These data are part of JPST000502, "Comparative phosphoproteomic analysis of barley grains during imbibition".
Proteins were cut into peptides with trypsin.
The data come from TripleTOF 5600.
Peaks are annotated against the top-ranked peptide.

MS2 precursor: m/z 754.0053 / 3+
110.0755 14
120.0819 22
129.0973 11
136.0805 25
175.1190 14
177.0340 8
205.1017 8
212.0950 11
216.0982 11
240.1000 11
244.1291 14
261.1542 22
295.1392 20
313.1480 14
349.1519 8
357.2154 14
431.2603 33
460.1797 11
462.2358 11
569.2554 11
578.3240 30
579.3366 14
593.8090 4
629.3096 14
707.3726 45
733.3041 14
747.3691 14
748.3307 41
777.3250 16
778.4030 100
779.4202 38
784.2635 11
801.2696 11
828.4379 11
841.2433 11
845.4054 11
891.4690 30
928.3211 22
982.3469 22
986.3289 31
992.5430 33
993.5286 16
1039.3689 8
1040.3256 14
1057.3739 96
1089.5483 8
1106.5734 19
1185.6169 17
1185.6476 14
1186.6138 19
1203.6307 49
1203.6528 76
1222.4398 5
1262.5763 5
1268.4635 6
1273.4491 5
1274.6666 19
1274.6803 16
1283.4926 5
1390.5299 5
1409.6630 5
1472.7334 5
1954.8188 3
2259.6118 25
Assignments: 120.0819 immonium F, 216.0982 int(NT), 244.1291 y2-NH3+, 261.1542 y2+, 295.1392 int(PNT-H2O), 313.1480 int(PNT), 349.1519 int(QYG), 357.2154 y3-NH3+, 431.2603 y4+, 578.3240 y5+, 593.8090 y11-NH3++, 707.3726 y6+, 748.3307 p-NH3+++, 778.4030 y7+, 801.2696 b4+, 841.2433 b5-NH3+, 986.3289 b6+, 992.5430 y9+, 1039.3689 b7-H2O+, 1040.3256 b7-NH3+, 1057.3739 b7+, 1089.5483 y10-NH3+, 1106.5734 y10+, 1185.6169 y11-H2O+, 1186.6138 y11-NH3+, 1203.6307 y11+, 1268.4635 b9+, 1274.6803 y12+
Candidates, best first:
1) C[+305.0682]TQYGQAPNTLAEFGLNK (0.85)
2) something unlisted (0.15)
Mods: glutathionylation on C1 | Precursor mass error: +0.2 ppm | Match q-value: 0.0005 | Measured neutral mass: 2258.994 Da